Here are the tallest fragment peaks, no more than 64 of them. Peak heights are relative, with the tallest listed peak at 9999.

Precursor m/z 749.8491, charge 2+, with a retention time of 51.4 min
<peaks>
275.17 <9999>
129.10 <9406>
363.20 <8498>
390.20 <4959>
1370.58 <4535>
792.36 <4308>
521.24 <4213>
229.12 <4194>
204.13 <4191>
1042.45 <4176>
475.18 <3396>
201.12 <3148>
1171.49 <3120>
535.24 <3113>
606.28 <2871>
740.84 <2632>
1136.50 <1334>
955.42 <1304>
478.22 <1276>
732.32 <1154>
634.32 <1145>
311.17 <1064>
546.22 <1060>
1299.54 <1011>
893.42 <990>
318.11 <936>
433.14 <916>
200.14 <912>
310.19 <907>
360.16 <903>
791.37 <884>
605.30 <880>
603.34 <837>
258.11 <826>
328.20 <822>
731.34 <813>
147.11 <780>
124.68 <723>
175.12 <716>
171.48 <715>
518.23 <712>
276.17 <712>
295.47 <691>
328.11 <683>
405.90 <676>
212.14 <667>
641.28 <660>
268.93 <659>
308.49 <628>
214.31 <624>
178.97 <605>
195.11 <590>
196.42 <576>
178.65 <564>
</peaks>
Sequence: KAQESYWAGN(+0.98)STR (secure, 99%)
Mass error: -0.8 ppm
Matched intensity: 43%
Bonds covered: 12 of 12
Protein match: 5-methyltetrahydropteroyltriglutamate--homocysteine methyltransferase (metE, Q8X8L5)
Protein positions: 21-33
Taxon: Escherichia coli
Observed mass: 1497.684 Da
Stretches of unproven order: none
Assignments: y3 363.20 | y12 1370.58 | y7 792.36 | y9 1042.45 | y10 1171.49 | y5 535.24 | y6 606.28 | precursor-H2O 2+ 740.84 | b10 1136.50 | y8 955.42 | y4 478.22 | b3-NH3 311.17 | y11 1299.54 | b7 893.42 | b2 200.14 | b3-H2O 310.19 | internal-QE 258.11 | b3 328.20 | y1 175.12 | y5-NH3 518.23 | y2 276.17 | y11-H2O 2+ 641.28

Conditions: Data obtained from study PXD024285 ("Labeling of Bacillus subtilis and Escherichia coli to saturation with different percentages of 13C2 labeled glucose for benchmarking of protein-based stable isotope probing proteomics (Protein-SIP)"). The study covers Escherichia coli and Bacillus subtilis subsp. subtilis 6051-HGW. The sample: strain: K12; material: cells; medium: M9 minimal medium with glucose; treatment: glucose-2-13C labeling; dose: 0% 13C2 glucose (natural abundance). The protein sample was treated with trypsin for digestion. MS instrument: Q Exactive Plus | fragmentation: HCD.